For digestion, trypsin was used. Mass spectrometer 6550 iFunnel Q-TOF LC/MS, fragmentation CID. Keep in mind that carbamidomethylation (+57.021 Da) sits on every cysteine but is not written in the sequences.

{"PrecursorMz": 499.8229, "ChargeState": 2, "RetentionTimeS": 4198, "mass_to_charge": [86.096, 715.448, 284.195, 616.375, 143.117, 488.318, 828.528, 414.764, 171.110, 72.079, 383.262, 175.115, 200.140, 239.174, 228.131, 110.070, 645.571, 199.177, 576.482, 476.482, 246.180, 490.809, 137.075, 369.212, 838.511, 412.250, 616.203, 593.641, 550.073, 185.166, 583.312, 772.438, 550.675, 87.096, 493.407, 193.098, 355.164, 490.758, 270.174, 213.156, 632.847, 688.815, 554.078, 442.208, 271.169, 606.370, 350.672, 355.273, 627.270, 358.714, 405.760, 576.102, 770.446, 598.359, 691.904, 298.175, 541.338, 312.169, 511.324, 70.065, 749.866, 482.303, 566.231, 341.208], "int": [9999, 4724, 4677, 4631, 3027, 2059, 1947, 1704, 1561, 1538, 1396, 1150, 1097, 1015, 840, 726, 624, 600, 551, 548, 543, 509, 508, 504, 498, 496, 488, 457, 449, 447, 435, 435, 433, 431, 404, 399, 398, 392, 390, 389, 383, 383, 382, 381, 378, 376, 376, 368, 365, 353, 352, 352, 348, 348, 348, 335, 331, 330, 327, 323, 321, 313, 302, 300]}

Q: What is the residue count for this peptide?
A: 9 residues.

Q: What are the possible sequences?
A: GLIVQSLLR
Confidence in the match: 99%

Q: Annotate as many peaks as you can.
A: 72.079: imm. V, 86.096: imm. L/I, 143.117: a2, 171.110: b2, 200.140: int VQ-CO, 228.131: int VQ, 284.195: b3, 383.262: b4, 405.760: y7-H2O++, 414.764: y7++, 488.318: y4, 490.809: p-H2O++, 511.324: b5, 598.359: b6, 616.375: y5, 715.448: y6, 828.528: y7